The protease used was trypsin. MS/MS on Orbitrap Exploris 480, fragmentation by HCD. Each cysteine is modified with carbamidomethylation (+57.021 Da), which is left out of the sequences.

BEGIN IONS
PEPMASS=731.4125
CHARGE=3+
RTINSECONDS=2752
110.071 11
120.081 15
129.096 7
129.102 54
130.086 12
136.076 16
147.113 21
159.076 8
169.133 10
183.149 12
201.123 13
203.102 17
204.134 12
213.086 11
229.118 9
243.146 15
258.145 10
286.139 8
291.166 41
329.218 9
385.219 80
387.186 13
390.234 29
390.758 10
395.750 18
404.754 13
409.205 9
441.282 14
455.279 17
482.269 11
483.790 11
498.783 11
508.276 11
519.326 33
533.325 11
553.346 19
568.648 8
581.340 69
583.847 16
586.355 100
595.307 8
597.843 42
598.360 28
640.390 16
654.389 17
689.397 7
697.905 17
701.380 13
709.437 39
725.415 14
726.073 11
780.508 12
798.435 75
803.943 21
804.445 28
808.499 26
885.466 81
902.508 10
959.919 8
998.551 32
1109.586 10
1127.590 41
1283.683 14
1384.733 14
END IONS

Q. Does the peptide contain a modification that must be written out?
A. No reportable modification.

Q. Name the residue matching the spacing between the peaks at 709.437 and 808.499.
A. A residue mass of 99.068, that of valine (V), matches the observed gap of 99.062.

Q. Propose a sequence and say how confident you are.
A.
1. RLDPVKVTGVEISPDPVVSGK, 99%

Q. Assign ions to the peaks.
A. 147.113 [y1]; 204.134 [y2]; 291.166 [y3]; 390.234 [y4]; 586.355 [y6]; 701.380 [y7]; 798.435 [y8]; 885.466 [y9]; 998.551 [y10]; 1127.590 [y11]; 1283.683 [y13]; 1384.733 [y14]; 385.219 [b3]; 482.269 [b4]; 581.340 [b5]; 709.437 [b6]; 808.499 [b7]; 404.754 [b7 2+]; 455.279 [b8 2+]; 483.790 [b9 2+]; 533.325 [b10 2+]; 597.843 [b11 2+]; 654.389 [b12 2+]; 697.905 [b13 2+]; 803.943 [b15 2+]; 129.102 [y1-H2O]; 130.086 [y1-NH3]; 1109.586 [y11-H2O]; 395.750 [b7-H2O 2+]; 553.346 [a5]; 780.508 [a7]; 725.415 [parent-H2O 3+]; 159.076 [int. TG]; 201.123 [int. VT]; 213.086 [int. DP]; 229.118 [int. LD]; 258.145 [int. VTG]; 286.139 [int. GVE]; 329.218 [int. KVT]; 387.186 [int. TGVE]; 409.205 [int. PDPV]; 508.276 [int. PDPVV]; 595.307 [int. PDPVVS]; 804.445 [b15 2+ isotope]

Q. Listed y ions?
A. y1, y2, y3, y4, y6, y7, y8, y9, y10, y11, y13 and y14.

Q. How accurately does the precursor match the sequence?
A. Calculation gives m/z 731.4144, hence an error of -2.5 ppm.

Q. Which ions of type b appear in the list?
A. b3, b4, b5, b6, b7, b8, b9, b10, b11, b12, b13 and b15.